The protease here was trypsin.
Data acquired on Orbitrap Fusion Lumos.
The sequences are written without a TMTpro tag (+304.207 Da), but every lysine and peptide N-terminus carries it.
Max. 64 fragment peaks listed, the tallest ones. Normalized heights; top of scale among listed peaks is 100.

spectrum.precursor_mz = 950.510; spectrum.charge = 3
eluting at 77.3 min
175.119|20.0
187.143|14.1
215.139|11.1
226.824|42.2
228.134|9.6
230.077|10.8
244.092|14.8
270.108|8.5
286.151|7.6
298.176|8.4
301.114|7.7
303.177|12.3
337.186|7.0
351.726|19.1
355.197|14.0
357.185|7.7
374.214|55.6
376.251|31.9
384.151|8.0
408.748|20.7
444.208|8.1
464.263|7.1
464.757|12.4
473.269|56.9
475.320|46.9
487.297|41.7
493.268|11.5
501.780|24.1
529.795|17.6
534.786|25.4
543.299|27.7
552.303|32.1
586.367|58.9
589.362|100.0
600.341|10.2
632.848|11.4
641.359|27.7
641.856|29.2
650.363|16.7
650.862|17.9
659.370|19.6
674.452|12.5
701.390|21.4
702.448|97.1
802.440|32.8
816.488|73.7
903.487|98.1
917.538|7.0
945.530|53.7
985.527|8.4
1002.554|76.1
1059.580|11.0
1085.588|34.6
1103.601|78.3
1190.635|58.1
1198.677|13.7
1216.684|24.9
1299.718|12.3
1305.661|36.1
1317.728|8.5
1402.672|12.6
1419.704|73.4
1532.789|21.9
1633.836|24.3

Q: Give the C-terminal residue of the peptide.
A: Residue: arginine (R).

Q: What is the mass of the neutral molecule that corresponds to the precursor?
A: 2848.508 Da [(m/z − 1.00728) × 3].

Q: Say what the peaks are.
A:
175.119 y1
187.143 int. TL-CO
215.139 int. TL
228.134 int. NL
230.077 int. ND
244.092 int. NE
286.151 y2-NH3
301.114 int. NEG
303.177 y2
357.185 y3-NH3
374.214 y3
376.251 b1
444.208 int. TLND
475.320 b2
487.297 y4
493.268 y9-NH3++
501.780 y9++
543.299 y10-H2O++
552.303 y10++
586.367 y5
589.362 b3
674.452 a4
701.390 y6
702.448 b4
802.440 y7
816.488 b5
903.487 y8
917.538 a6
945.530 b6
985.527 b7-NH3
1002.554 b7
1085.588 b8-H2O
1103.601 b8
1190.635 y11
1198.677 b9-H2O
1216.684 b9
1299.718 b10-H2O
1305.661 y12
1317.728 b10
1402.672 y13-NH3
1419.704 y13
1532.789 y14
1633.836 y15

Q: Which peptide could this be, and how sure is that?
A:
#1 AVNLNEGTLTLNDSTVTTDVIAQR	firm, 99%

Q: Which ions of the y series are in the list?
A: y1, y2, y3, y4, y5, y6, y7, y8, y9, y10, y11, y12, y13, y14 and y15.

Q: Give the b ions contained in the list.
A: b1, b2, b3, b4, b5, b6, b7, b8, b9 and b10.